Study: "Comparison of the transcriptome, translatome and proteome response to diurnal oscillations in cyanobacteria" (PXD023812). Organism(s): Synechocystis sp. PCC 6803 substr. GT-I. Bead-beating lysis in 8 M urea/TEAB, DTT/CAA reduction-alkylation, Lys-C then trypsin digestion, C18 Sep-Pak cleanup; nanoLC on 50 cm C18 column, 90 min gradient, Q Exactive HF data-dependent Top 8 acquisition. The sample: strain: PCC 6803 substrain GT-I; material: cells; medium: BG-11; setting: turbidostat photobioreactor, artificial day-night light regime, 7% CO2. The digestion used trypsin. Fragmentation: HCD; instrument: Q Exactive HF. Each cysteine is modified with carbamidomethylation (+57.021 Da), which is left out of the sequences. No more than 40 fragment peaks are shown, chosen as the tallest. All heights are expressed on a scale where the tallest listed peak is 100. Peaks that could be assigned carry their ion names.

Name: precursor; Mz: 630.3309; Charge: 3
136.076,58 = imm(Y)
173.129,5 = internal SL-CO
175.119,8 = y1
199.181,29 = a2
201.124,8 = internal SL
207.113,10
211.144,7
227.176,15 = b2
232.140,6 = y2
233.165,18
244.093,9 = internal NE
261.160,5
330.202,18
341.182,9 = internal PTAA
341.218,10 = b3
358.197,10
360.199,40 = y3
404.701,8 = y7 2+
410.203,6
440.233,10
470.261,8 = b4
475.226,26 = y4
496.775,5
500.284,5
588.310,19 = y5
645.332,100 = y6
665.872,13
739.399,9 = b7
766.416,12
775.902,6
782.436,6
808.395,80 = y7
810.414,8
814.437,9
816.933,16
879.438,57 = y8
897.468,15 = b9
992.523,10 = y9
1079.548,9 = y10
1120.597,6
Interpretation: IINEPTAASLAYGLDQGR
Assignment confidence: 99%
Formula: C82H133N23O28
Calculated monoisotopic mass: 1887.9690 Da
Bond coverage: 14 of 17
Source protein: Chaperone protein dnaK3 (dnaK3, P73098)
Observed mass: 1887.971 Da
Stretches of unproven order: P5-A7